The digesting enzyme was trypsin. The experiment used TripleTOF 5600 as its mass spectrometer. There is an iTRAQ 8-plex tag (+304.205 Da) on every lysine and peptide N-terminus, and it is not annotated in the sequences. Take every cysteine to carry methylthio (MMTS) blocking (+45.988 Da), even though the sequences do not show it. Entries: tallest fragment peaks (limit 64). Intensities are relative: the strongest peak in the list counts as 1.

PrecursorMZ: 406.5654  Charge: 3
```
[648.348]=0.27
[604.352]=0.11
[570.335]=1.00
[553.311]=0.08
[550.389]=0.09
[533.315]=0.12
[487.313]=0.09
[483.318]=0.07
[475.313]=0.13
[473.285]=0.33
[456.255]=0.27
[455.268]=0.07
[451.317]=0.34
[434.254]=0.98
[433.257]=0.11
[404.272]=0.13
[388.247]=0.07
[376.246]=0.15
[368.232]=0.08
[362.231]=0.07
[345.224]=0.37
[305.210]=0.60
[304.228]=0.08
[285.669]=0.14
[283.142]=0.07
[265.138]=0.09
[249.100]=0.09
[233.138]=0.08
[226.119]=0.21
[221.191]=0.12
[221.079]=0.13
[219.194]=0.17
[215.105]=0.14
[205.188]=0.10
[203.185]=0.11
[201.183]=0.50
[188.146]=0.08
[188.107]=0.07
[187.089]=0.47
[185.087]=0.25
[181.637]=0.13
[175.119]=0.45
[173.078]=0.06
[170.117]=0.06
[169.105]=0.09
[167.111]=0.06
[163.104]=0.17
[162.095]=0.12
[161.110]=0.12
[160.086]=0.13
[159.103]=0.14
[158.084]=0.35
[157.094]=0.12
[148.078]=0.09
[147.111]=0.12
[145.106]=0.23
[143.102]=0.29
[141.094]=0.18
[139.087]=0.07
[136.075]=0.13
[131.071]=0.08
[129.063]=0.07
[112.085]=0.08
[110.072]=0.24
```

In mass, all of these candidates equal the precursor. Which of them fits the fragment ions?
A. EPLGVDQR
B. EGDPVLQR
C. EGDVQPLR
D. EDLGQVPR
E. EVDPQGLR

The answer is E.

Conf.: 99%
Fragment matches:
m/z 570.335: y5
m/z 434.254: b1
m/z 305.210: tag ion
m/z 175.119: y1
m/z 345.224: y3
m/z 473.285: y4
m/z 456.255: y4-NH3
m/z 648.348: b3
m/z 285.669: y5^2+
m/z 533.315: b2
m/z 553.311: y5-NH3
m/z 455.268: y4-H2O